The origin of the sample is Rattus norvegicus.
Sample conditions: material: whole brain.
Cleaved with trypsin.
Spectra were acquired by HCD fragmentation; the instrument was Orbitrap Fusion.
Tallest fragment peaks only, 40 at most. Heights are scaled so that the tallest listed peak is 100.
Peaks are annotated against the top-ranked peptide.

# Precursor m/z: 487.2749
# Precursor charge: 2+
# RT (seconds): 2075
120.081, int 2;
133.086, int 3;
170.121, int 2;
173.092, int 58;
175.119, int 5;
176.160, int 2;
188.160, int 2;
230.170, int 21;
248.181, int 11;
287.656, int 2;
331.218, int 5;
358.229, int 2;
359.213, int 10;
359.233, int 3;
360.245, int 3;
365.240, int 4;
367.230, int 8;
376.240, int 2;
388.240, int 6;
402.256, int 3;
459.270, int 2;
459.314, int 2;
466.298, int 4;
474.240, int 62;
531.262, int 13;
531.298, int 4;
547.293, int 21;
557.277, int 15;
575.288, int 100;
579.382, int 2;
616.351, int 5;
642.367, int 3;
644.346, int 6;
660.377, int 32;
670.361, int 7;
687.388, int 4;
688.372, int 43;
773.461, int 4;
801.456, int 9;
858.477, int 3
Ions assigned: 173.092 [y2]; 359.213 [b1]; 474.240 [b2]; 575.288 [b3]; 688.372 [b4]; 801.456 [b5]; 858.477 [b6]; 557.277 [b3-H2O]; 670.361 [b4-H2O]; 331.218 [a1]; 547.293 [a3]; 660.377 [a4]; 773.461 [a5]; 230.170 [whole tag]
Candidate sequences:
- [TMT6plex]-EDTILGP (80%)
- [TMT6plex]-EDTIIGP (15%)